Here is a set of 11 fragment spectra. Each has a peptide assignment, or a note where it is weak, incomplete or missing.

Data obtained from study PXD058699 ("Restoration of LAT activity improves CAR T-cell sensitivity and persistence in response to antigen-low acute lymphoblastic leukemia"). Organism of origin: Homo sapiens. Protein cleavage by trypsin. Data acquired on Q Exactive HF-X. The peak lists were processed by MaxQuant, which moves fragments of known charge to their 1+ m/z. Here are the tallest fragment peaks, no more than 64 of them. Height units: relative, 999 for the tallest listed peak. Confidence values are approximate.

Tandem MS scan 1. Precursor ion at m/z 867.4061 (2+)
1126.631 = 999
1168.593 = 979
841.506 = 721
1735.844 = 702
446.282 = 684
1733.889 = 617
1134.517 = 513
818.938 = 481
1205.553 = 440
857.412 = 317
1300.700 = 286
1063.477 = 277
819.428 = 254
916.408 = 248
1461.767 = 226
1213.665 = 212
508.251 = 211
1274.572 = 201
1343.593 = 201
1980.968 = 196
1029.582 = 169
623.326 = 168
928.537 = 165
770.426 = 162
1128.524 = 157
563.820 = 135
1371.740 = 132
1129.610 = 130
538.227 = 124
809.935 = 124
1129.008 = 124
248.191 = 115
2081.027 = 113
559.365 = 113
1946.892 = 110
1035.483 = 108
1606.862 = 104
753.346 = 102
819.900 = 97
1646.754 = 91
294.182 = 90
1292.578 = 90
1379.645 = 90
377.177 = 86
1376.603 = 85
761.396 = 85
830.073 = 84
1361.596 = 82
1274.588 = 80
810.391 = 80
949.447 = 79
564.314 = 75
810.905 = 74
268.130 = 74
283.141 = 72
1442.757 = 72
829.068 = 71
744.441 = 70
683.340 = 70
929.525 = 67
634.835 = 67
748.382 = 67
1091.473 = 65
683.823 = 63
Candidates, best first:
- SST[Phospho]PLPTISSSAENTR[Label:13C(6)] 30%
- S[Phospho]STPLPTISSSAENTR[Label:13C(6)] 10%
- SS[Phospho]TPLPTISSSAENTR[Label:13C(6)] 5%
These differ only in where the modification sits.
Annotation, assuming the first:
y6	683.34
y8	857.41
y11	1168.59
y15	1646.75
y4-NH3	508.25
y7-NH3	753.35
y14-H3PO4	1461.77

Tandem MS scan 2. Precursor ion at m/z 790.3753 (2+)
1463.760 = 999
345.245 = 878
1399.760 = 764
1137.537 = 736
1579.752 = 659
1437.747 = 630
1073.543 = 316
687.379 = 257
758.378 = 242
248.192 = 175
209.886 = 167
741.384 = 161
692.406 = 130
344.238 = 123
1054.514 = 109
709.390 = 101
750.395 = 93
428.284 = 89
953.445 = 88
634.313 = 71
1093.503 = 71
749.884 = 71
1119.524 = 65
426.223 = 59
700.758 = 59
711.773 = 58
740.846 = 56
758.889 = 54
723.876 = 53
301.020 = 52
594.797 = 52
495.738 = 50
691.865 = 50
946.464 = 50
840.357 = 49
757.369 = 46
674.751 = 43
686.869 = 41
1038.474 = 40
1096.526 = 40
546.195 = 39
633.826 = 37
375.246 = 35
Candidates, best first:
- R[Label:13C(6)]QEM[Oxidation]ESGITT[Phospho]PPK[Label:2H(4)] 60%
- R[Label:13C(6)]QEM[Oxidation]ESGIT[Phospho]TPPK[Label:2H(4)] 10%
These differ only in where the modification sits.
Annotation, assuming the first:
y2	248.19
y3	345.25
b7	840.36
b8	953.45
y4-H3PO4	428.28
y10-CH4SO	1096.53
b10-H3PO4	1137.54
precursor-H3PO4++	741.38
precursor-CH4SO++	758.38
precursor	1579.75

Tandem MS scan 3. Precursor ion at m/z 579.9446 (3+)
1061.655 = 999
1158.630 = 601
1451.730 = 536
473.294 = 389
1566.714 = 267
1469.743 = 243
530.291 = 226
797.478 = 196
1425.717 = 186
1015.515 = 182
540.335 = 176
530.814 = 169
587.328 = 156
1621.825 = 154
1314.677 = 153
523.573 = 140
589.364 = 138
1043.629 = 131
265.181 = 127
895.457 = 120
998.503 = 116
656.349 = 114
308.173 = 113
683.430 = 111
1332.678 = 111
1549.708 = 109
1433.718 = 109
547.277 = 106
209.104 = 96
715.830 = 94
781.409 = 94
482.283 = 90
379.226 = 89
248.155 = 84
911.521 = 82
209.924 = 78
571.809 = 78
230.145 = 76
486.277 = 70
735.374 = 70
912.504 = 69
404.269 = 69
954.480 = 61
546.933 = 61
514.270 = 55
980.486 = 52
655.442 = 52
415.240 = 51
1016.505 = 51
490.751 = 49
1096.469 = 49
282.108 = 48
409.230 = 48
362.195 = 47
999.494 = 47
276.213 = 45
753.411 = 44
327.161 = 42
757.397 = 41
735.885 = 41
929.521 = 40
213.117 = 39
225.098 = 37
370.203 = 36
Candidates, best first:
- VAHSDK[Label:2H(4)]PGSTS[Phospho]TASFR[Label:13C(6)] 60%
- VAHS[Phospho]DK[Label:2H(4)]PGSTSTASFR[Label:13C(6)] 15%
- VAHSDK[Label:2H(4)]PGST[Phospho]STASFR[Label:13C(6)] 10%
- VAHSDK[Label:2H(4)]PGS[Phospho]TSTASFR[Label:13C(6)] 5%
These differ only in where the modification sits.
Annotation, assuming the first:
y3	415.24
y4	486.28
y5	587.33
y10	1096.47
y13++	715.83
b3	308.17
b7++	370.20
y6-H3PO4	656.35
y7-H3PO4	757.40
y10-H3PO4	998.50
y13-H3PO4	1332.68
y14-H3PO4	1469.74
y14-H2O	1549.71
y14-H3PO4++	735.37
precursor-H3PO4+++	547.28

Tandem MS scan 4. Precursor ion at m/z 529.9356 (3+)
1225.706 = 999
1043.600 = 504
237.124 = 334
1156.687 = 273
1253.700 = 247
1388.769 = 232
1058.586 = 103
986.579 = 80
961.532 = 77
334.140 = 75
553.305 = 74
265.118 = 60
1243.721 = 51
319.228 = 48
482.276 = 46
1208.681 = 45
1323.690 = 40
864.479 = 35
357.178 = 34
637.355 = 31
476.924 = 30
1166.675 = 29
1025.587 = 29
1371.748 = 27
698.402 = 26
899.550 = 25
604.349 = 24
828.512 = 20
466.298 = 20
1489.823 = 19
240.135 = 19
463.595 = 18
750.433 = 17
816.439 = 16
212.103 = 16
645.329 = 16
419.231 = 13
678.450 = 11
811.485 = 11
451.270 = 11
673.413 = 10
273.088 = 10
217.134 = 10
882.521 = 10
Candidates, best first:
- TYS[Phospho]LGSALR[Label:13C(6)]PSTSR[Label:13C(6)] 95%
- T[Phospho]YSLGSALR[Label:13C(6)]PSTSR[Label:13C(6)] 5%
These differ only in where the modification sits.
Formula: C51[13C]12H107N20O25P; Share of listed intensity explained: 73%; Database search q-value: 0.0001
Annotation, assuming the first:
y5	553.31
y7	828.51
y8	899.55
y9	986.58
y10	1043.60
y11	1156.69
y12	1323.69
b2	265.12
y6-NH3	698.40
y7-NH3	811.49
y8-NH3	882.52
y10-H2O	1025.59
y12-H3PO4	1225.71
y13-H3PO4	1388.77
b3-H3PO4	334.14
a2	237.12

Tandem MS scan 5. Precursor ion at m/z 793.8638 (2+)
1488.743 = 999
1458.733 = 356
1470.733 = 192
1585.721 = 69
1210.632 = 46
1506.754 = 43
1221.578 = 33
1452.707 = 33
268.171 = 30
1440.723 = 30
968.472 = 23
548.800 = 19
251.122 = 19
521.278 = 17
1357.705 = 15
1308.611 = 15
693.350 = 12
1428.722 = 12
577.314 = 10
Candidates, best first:
- MFGGPGTASR[Label:13C(6)]PSS[Phospho]SR[Label:13C(6)] 50%
- MFGGPGTASR[Label:13C(6)]PS[Phospho]SSR[Label:13C(6)] 35%
These differ only in where the modification sits.
Annotation, assuming the first:
y2	268.17
y13	1308.61
b10	968.47
y5-H3PO4	521.28
y11-H3PO4++	548.80
y12-H3PO4++	577.31
y13-H3PO4	1210.63
y14-H3PO4	1357.71
b13-H3PO4	1221.58
a2	251.12

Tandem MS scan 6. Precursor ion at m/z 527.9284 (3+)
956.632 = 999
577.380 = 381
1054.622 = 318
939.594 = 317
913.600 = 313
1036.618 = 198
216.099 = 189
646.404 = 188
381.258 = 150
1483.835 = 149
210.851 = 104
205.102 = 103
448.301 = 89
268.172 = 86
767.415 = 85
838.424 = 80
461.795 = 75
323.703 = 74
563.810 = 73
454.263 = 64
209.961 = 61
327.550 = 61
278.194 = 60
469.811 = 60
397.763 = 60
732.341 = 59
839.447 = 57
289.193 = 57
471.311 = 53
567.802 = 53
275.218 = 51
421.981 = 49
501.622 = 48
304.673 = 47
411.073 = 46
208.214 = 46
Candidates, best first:
- TNTMNGSK[Label:2H(4)]S[Phospho]PVISR[Label:13C(6)] 80%
Annotation:
y2	268.17
y3	381.26
y5	577.38
y5++	289.19
y10++	567.80
b2	216.10
y6-H3PO4	646.40
y6-H3PO4++	323.70
y9-H3PO4++	461.80
y10-H3PO4	1036.62

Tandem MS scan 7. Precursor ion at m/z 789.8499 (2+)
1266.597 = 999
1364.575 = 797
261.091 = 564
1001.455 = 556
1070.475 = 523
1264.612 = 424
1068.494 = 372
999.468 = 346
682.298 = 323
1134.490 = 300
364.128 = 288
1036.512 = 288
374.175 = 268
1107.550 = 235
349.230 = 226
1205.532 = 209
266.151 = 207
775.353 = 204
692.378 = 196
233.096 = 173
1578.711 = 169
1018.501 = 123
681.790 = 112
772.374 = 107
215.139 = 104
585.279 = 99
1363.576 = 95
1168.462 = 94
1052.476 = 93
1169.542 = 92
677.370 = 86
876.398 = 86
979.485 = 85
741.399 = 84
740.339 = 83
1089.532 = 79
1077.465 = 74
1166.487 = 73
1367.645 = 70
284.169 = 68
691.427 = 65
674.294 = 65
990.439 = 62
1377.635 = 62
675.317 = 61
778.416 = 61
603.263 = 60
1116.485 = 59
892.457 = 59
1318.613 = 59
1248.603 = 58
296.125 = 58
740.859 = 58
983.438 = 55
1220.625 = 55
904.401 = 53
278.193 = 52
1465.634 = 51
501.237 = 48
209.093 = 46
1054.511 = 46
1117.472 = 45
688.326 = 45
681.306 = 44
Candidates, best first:
- MELAGSNTTASS[Phospho]PAR[Label:13C(6)] 85%
- MELAGSNTTAS[Phospho]SPAR[Label:13C(6)] 15%
These differ only in where the modification sits.
Formula: C53[13C]6H102N19O27PS; Share of listed intensity explained: 32%; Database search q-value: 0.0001
Annotation, assuming the first:
y3	349.23
y5	603.26
y6	674.29
y7	775.35
y8	876.40
y9	990.44
y10	1077.47
y11	1134.49
y12	1205.53
y13	1318.61
b2	261.09
b3	374.18
y7-H3PO4	677.37
y8-H3PO4	778.42
y9-H3PO4	892.46
y10-H3PO4	979.49
y11-H3PO4	1036.51
y11-H2O	1116.49
y11-NH3	1117.47
y12-H3PO4	1107.55
y13-H3PO4	1220.63
a2	233.10
precursor-H3PO4++	740.86

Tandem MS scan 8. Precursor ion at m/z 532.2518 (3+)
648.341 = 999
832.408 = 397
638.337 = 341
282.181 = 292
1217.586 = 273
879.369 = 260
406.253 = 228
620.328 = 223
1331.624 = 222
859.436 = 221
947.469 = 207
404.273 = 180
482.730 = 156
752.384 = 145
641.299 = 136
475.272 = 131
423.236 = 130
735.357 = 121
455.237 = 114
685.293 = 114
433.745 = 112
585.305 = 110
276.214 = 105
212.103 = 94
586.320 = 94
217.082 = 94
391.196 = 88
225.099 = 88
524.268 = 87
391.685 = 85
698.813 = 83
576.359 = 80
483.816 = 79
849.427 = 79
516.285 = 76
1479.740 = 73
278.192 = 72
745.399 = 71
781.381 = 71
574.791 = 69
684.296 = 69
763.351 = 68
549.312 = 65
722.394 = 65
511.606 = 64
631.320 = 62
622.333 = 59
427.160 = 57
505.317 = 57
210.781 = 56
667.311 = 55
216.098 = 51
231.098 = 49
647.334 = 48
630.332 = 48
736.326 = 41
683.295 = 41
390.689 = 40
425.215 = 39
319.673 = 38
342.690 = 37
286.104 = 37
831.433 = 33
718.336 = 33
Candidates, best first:
- R[Label:13C(6)]LQEDPNYS[Phospho]PQR[Label:13C(6)] 99%
Formula: C51[13C]12H100N21O25P; Share of listed intensity explained: 39%
Annotation:
y3	406.25
y5	736.33
b2	276.21
b3	404.27
b5	648.34
b6	745.40
b7	859.44
y4-H3PO4	475.27
y5-H3PO4	638.34
y5-H3PO4++	319.67
y6-H3PO4	752.38
y7-H3PO4	849.43
y7-H3PO4++	425.22
y8-H3PO4++	482.73
b4-NH3	516.29
b5-H2O	630.33
b5-NH3	631.32
b11-H2O++	698.81

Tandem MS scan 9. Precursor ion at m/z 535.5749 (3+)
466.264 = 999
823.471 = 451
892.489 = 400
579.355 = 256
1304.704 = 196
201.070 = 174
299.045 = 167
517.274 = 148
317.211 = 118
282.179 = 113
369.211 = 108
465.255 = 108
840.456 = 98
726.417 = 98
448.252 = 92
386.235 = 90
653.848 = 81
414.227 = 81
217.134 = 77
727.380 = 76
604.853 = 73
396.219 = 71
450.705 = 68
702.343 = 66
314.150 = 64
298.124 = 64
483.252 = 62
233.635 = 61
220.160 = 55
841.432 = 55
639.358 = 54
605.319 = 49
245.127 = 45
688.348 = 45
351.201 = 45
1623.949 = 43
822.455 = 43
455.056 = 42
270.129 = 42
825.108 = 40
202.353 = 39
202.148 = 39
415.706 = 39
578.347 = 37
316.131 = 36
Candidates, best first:
- MS[Phospho]PSK[Label:2H(4)]S[Phospho]PFLPSMK[Label:2H(4)] 95%
Formula: C64H99[2H]8N15O24P2S2; Share of listed intensity explained: 73%
Annotation:
y2	282.18
y3	369.21
y4	466.26
y4++	233.64
y5	579.36
y6	726.42
y7	823.47
y10++	605.32
y11++	653.85
b2	299.05
y3-H2O	351.20
y4-H2O	448.25
y8-H3PO4	892.49
y11-H3PO4++	604.85
y12-H3PO4++	688.35
b2-H3PO4	201.07
b3-H3PO4	298.12
b5-H3PO4	517.27
int. SK[Label:2H(4)]-H2O	202.15
int. PF-CO	217.13
int. SK[Label:2H(4)]	220.16
int. PF	245.13
int. PSM	316.13
int. PSK[Label:2H(4)]	317.21

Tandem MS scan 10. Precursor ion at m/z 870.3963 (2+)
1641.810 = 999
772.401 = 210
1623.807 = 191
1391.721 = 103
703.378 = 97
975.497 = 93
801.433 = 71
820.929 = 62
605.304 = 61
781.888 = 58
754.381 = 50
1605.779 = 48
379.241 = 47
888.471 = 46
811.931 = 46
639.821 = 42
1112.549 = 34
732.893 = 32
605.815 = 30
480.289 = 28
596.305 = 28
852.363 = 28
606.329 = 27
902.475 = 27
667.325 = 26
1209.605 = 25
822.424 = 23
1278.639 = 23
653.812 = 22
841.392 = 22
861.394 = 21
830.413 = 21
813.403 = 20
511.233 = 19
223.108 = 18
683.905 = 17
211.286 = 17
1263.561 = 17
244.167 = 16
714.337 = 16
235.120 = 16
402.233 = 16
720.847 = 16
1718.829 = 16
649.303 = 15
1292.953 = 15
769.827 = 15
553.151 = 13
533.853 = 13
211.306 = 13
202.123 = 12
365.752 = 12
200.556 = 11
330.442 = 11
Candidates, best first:
- SYIS[Phospho]PHSSPSHTPTR[Label:13C(6)] 99%
Formula: C65[13C]6H109N22O27P; Share of listed intensity explained: 24%
Annotation:
y3	379.24
y4	480.29
y7	801.43
y8	888.47
y9	975.50
y10	1112.55
y11	1209.61
y11++	605.30
y11-H2O++	596.31
y12-H3PO4	1278.64
y12-H3PO4++	639.82
y13-H3PO4	1391.72
b6-H3PO4	667.33
b8-H3PO4	841.39
b12-H3PO4	1263.56
a2	223.11
precursor-H2O++	861.39

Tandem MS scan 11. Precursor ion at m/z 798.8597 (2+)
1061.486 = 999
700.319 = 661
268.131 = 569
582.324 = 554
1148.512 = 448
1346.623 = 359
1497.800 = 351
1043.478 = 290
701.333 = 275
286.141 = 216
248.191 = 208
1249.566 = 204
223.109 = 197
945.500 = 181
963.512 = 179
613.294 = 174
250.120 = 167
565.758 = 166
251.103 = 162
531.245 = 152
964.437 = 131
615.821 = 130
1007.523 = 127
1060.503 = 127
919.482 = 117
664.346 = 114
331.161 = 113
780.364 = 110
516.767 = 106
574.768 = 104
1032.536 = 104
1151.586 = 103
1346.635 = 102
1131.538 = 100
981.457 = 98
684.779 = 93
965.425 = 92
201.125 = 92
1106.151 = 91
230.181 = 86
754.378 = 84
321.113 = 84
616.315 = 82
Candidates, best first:
- YSPTSPTYSPTS[Phospho]PK[Label:2H(4)] 90%
- YSPTSPTYSPT[Phospho]SPK[Label:2H(4)] 5%
These differ only in where the modification sits.
Formula: C68H98[2H]4N15O27P; Share of listed intensity explained: 61%
Annotation, assuming the first:
y2	248.19
y5	613.29
y6	700.32
y8	964.44
y9	1061.49
y9++	531.25
y10	1148.51
y10++	574.77
y11	1249.57
y12	1346.62
b2	251.10
y2-H2O	230.18
y9-H3PO4	963.51
y9-H2O	1043.48
y10-H2O++	565.76
y11-H3PO4	1151.59
a2	223.11
int. SPT-H2O	268.13
int. SPT	286.14